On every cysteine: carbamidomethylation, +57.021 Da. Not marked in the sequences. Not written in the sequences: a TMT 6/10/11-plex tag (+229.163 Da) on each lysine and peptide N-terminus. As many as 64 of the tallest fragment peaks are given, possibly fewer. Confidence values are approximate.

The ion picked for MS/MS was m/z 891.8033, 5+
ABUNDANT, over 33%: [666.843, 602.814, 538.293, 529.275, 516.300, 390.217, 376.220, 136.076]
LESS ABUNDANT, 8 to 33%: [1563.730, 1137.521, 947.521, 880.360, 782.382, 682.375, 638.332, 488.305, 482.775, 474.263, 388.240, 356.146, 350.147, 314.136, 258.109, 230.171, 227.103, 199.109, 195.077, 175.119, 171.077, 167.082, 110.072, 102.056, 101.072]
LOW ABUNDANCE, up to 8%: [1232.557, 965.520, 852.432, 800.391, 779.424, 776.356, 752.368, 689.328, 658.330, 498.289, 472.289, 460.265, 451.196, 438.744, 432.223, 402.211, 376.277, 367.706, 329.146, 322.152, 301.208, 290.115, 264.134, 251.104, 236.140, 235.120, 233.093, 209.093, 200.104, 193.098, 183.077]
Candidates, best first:
  ASQPS(+79.97)PPAQEAGYSTLAQSYTPDHPSELPEEPSS(+79.97)PQER (prob. 0.65)
  ASQPS(+79.97)PPAQEAGYSTLAQSYTPDHPSELPEEPS(+79.97)SPQER (prob. 0.25)
Positional isomers that this scan does not fully resolve.
Protein's organism: Mus musculus
Neutral mass: 4453.980 Da
Fragment annotation, taking the likeliest candidate:
  101.072 imm. Q
  102.056 imm. E
  110.072 imm. H
  136.076 imm. Y
  175.119 y_1
  199.109 internal-TP
  200.104 internal-AQ
  209.093 internal-PE-H2O
  227.103 internal-PE
  230.171 whole tag
  233.093 internal-YS-H2O
  235.120 internal-HP
  251.104 internal-YS
  258.109 internal-QE
  301.208 b_1
  314.136 internal-TPD
  322.152 internal-HPS
  329.146 internal-AQE
  350.147 internal-PDH
  356.146 internal-PEE
  388.240 b_2
  432.223 y_3
  451.196 internal-TPDH
  488.305 a_3
  498.289 b_3-H2O
  516.300 b_3
  529.275 y_4
  682.375 b_5-H3PO4
  779.424 b_6-H3PO4
  782.382 y_7-H3PO4
  880.360 y_7
  947.521 b_8-H3PO4
  1137.521 y_10-H3PO4
  1563.730 y_14-H3PO4

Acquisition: Biological source: Mus musculus. The sample: method: TMT labelled, phosphopeptide enrichment, LC-MS/MS. enzyme=trypsin. Ions fragmented via HCD.